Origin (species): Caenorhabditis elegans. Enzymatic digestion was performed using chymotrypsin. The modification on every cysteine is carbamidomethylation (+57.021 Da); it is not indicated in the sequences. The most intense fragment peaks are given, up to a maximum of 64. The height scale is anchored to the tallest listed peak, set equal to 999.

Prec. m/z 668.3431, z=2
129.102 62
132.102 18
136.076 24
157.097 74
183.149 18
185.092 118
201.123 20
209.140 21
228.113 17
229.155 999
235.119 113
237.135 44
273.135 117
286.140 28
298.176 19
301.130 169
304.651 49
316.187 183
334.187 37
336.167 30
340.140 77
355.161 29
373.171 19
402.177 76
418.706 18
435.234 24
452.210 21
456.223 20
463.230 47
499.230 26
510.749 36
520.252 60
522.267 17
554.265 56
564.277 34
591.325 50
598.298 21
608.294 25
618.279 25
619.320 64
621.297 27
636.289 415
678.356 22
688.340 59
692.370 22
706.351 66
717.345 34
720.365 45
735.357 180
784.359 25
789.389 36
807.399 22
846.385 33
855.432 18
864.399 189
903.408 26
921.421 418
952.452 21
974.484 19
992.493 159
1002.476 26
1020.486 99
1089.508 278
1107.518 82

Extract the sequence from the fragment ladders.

The precursor at m/z 668.3431 with charge 2+ has a neutral mass of 1334.672 Da.

From a start of water plus a proton (19.018), the y ions read from the C-terminal end:
y1 132.102: +113.084 = L/I
y2 229.155: +97.053 = P
y3 316.187: +87.032 = S
The whole peptide (MH+) lies 1019.49 above the last y ion, matching an unassigned stretch

b series, read from the N-terminus, beginning at a proton (1.007):
b2 301.130: +300.123 = a gap that may be H + Y, or N + W (this step gives no order)
b3 402.177: +101.047 = T
b4 499.230: +97.053 = P
b5 636.289: +137.059 = H
b6 735.357: +99.068 = V
b7 864.399: +129.042 = E
b8 921.421: +57.022 = G
b9 1020.486: +99.065 = V
b10 1107.518: +87.032 = S
Whole peptide (MH+, less water) minus the last b ion: 210.15 = a gap that may be L/I + P (this step gives no order)

The steps fix [gap 300.123]TPHVEGVSPL, where a mass stands for residues that they leave open. Any L could be I.

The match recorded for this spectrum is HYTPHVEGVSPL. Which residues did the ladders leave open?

Gap 300.123 -> HY (300.122)
The whole peptide comes to 1334.662 Da, against 1334.672 measured.

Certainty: 0.90
Peak identities:
  129.102 internal GV-CO
  132.102 y1
  136.076 Y immonium
  157.097 internal GV
  185.092 internal SP
  209.140 internal HV-CO
  229.155 y2
  235.119 internal PH
  237.135 internal HV
  273.135 a2
  286.140 internal VEG
  298.176 y3-H2O
  301.130 b2
  316.187 y3
  334.187 internal PHV
  336.167 internal TPH
  373.171 internal EGVS
  402.177 b3
  435.234 internal TPHV
  452.210 b8-H2O(2+)
  463.230 internal PHVE
  499.230 b4
  510.749 b9(2+)
  520.252 internal PHVEG
  554.265 b10(2+)
  608.294 a5
  618.279 b5-H2O
  619.320 internal PHVEGV
  636.289 b5
  717.345 b6-H2O
  735.357 b6
  846.385 b7-H2O
  864.399 b7
  903.408 b8-H2O
  921.421 b8
  992.493 a9
  1002.476 b9-H2O
  1020.486 b9
  1089.508 b10-H2O
  1107.518 b10